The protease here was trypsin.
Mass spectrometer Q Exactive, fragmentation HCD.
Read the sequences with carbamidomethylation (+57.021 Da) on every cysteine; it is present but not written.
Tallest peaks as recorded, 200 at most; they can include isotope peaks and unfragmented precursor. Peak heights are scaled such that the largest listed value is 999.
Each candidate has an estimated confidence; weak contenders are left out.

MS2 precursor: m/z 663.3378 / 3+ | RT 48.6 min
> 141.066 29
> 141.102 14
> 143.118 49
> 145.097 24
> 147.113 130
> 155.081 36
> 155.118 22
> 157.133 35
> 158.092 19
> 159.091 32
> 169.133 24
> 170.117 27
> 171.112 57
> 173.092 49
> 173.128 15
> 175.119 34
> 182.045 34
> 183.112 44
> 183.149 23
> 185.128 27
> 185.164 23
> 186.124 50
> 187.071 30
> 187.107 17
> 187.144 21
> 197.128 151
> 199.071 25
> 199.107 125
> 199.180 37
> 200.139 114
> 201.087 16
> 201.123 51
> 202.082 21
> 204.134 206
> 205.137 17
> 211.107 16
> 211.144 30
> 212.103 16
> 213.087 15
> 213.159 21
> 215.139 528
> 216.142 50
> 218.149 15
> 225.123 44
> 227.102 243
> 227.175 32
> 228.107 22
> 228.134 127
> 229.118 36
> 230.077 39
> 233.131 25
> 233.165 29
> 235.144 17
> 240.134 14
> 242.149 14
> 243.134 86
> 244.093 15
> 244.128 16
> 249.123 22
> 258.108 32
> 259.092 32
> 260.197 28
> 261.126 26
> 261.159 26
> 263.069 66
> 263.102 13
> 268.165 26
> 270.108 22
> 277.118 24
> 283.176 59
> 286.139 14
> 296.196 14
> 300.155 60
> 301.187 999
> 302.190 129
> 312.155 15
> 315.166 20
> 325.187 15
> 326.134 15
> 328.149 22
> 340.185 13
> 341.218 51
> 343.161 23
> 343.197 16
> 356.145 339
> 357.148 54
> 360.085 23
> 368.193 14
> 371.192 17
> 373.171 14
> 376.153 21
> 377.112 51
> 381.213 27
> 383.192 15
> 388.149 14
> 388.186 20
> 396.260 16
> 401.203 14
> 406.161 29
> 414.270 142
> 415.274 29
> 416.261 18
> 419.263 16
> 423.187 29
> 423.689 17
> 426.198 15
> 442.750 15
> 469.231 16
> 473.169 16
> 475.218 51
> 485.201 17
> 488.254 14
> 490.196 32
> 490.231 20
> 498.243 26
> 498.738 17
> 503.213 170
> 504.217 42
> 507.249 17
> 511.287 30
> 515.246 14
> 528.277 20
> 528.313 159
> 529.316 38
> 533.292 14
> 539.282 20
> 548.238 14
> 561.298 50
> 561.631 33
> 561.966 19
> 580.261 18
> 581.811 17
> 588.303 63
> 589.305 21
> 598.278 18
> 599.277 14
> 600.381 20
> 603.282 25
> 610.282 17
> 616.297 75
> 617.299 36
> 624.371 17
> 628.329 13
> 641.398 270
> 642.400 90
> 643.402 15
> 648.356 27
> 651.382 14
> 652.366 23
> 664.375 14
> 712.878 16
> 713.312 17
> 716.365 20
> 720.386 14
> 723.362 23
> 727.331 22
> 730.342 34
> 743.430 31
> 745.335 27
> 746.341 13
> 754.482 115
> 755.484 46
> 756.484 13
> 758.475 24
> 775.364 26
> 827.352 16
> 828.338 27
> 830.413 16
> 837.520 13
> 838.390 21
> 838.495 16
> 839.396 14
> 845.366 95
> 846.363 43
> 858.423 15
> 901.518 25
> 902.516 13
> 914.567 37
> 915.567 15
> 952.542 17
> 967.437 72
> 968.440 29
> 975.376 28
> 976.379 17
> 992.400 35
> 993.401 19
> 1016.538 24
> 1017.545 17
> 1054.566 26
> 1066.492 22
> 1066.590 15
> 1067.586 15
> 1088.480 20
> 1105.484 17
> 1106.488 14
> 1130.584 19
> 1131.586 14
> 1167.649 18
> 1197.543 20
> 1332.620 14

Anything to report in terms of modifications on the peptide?
Yes, the peptide carries oxidation on M10.

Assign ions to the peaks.
y3 = 301.187, a2 = 215.139, int(PEE) = 356.145, y6 = 641.398, int(PE) = 227.102, y2 = 204.134, int(PEEF) = 503.213, y5 = 528.313, y4 = 414.270, y1 = 147.113, y3 iso1 = 302.190, int(LN) = 228.134, int(PE-CO) = 199.107, y7 = 754.482, int(LN-CO) = 200.139, y6 iso1 = 642.400, b2 = 243.134, int(PEEFL) = 616.297, int(DM(+15.99)) = 263.069, y3-H2O = 283.176, int(PEE) iso1 = 357.148, int(NDM(+15.99)) = 377.112, int(ILN) = 341.218, y2-H2O = 186.124, a2 iso1 = 216.142, y7 iso1 = 755.484, b2-H2O = 225.123, int(PEEF) iso1 = 504.217, int(ND) = 230.077, y5 iso1 = 529.316, int(IL-CO) = 199.180, int(PEEFL) iso1 = 617.299, int(PG) = 155.081, int(PEEFLN) = 730.342, int(IL) = 227.175, int(LNDM(+15.99)) = 490.196, int(EE) = 259.092, y5-NH3 = 511.287, int(LP) = 211.144, int(EEF) = 406.161, y4 iso1 = 415.274, int(FL-CO) = 233.165, b6 = 745.335, int(LPG) = 268.165, int(M(+15.99)I) = 261.126, int(FL) = 261.159, int(M(+15.99)I-CO) = 233.131, y8 = 901.518, y9 = 1016.538, int(EF) = 277.118, int(LP-CO) = 183.149, int(LND) = 343.161, int(PE) iso1 = 228.107, int(EF-CO) = 249.123, b6-H2O = 727.331, int(ND-CO) = 202.082, int(DM(+15.99)I) = 376.153, int(FLND) = 490.231, y10 = 1130.584, b5-H2O = 580.261, y9-CH4SO = 952.542, y6-NH3 = 624.371, y9 iso1 = 1017.545, y2-NH3 = 187.107, y2 iso1 = 205.137, y4-H2O = 396.260, b4 = 469.231, y8-NH3 2+ = 442.750, b7 = 858.423, y10-CH4SO = 1066.590, y10-CH4SO iso1 = 1067.586, int(NLP) = 325.187, y6 iso2 = 643.402, y10 iso1 = 1131.586, int(EEF-H2O) = 388.149, int(M(+15.99)ILN) = 488.254, y7 iso2 = 756.484, y8 iso1 = 902.516, b6 iso1 = 746.341, y8-CH4SO = 837.520, b3 = 340.185

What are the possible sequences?
ELPEEFLNDM(+15.99)ILNLPGK
Confidence: almost certain

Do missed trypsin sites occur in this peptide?
No.

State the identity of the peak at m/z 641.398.
The peak at m/z 641.398 belongs to y6, i.e. the last 6 residues (LNLPGK), charge 1+.